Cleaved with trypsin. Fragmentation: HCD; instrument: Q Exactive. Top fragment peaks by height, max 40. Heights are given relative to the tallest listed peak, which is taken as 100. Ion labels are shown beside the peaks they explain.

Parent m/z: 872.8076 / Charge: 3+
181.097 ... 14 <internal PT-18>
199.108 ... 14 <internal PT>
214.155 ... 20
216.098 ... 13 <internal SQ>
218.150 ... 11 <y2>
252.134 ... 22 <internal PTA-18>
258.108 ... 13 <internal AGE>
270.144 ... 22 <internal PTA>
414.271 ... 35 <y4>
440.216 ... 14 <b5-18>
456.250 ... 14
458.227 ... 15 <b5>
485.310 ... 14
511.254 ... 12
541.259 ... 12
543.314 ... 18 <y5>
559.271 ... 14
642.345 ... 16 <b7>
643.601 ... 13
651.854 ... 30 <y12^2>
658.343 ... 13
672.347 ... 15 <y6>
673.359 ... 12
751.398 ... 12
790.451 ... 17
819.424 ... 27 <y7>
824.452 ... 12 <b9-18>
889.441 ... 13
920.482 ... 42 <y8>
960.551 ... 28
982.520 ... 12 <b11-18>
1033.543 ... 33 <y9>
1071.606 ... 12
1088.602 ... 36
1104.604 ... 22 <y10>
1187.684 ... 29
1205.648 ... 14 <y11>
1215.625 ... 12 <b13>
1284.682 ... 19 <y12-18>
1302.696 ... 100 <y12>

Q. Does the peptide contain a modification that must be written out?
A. No modifications to list.

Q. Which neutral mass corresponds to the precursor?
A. Using (m/z − 1.00728) × 3, the mass is 2615.401 Da.

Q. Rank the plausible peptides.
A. LSAGELASLSASQVPTALTFEEPVAK, probability 0.99

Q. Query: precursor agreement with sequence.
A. Using the theoretical m/z of 872.7971, one obtains an error of +12.1 ppm.